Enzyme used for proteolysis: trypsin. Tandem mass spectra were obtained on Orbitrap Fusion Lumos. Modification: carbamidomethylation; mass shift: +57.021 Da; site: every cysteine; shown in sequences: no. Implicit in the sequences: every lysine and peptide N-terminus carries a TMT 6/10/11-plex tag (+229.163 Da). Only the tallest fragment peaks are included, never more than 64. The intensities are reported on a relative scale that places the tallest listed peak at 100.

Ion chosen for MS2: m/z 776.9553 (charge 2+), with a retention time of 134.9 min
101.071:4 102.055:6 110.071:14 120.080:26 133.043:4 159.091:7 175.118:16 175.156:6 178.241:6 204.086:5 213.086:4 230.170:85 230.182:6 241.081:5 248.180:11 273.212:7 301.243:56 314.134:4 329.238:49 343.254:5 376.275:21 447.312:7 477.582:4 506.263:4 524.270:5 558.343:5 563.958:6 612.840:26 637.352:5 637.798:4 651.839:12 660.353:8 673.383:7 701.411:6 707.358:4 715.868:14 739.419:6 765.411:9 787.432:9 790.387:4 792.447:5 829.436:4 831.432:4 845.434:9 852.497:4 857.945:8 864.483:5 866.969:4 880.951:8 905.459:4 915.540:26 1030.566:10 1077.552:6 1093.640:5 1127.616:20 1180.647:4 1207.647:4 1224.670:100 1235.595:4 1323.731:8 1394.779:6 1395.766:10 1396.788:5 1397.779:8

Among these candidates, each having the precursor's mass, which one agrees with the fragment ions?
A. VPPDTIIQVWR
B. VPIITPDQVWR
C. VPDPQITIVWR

It is A, VPPDTIIQVWR.

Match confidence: firm
Fragment annotation: 101.071: immonium Q, 159.091: immonium W, 175.118: y1, 213.086: int(PD), 230.170: whole tag, 301.243: a1, 314.134: int(PDT), 329.238: b1, 524.270: int(PPDTI), 612.840: y10^2+, 637.352: int(PPDTII), 701.411: y5, 739.419: b5, 852.497: b6, 915.540: y7, 1030.566: y8, 1093.640: b8, 1127.616: y9, 1207.647: y10-NH3, 1224.670: y10